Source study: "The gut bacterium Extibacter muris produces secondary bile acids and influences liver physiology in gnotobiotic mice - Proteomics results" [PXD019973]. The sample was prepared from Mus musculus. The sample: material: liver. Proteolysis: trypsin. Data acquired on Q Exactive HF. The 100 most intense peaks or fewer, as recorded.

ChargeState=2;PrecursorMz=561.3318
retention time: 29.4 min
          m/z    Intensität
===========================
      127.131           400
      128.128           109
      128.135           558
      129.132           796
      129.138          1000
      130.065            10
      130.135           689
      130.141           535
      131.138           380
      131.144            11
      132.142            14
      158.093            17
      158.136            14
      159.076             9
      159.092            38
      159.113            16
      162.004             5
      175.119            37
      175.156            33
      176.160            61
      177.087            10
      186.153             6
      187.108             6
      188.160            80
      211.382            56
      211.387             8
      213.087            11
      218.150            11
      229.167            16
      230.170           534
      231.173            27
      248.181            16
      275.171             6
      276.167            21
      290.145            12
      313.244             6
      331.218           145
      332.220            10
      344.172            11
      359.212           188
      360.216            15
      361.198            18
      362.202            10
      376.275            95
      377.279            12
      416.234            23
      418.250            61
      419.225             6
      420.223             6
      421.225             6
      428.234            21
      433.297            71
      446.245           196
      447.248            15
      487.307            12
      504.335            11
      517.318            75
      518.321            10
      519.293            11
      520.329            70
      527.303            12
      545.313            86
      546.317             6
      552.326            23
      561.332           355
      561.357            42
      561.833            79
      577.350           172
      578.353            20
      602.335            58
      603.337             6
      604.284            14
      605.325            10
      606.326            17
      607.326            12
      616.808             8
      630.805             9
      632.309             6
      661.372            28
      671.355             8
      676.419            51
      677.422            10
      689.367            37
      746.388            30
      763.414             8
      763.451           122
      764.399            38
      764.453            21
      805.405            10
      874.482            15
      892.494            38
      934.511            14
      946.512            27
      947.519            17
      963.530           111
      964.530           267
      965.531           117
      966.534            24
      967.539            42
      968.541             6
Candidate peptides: {"(tmt)-ESVGSGK(tmt)": "secure, 99%"}
Precursor error: -0.3 ppm; Explained intensity: 83%; Cleavages seen: 6 of 6; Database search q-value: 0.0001
Interpreted peaks:
- reporter, 127.131
- reporter, 128.128
- reporter, 128.135
- reporter, 129.132
- reporter, 129.138
- reporter, 130.135
- reporter, 130.141
- reporter, 131.138
- reporter, 131.144
- reporter iso1, 132.142
- internal SV-CO, 159.113
- internal SV, 187.108
- intact tag, 230.170
- intact tag iso1, 231.173
- a1, 331.218
- a1 iso1, 332.220
- b1, 359.212
- b1 iso1, 360.216
- y1, 376.275
- y1 iso1, 377.279
- a2, 418.250
- b2-H2O, 428.234
- y2, 433.297
- b2, 446.245
- b2 iso1, 447.248
- a3, 517.318
- a3 iso1, 518.321
- y3, 520.329
- b3-H2O, 527.303
- b3, 545.313
- b3 iso1, 546.317
- precursor-H2O 2+, 552.326
- precursor 2+, 561.332
- precursor 2+ iso1, 561.833
- y4, 577.350
- y4 iso1, 578.353
- b4, 602.335
- b4 iso1, 603.337
- a5, 661.372
- b5-H2O, 671.355
- y5, 676.419
- y5 iso1, 677.422
- b5, 689.367
- b6, 746.388
- y6, 763.451
- y6 iso1, 764.453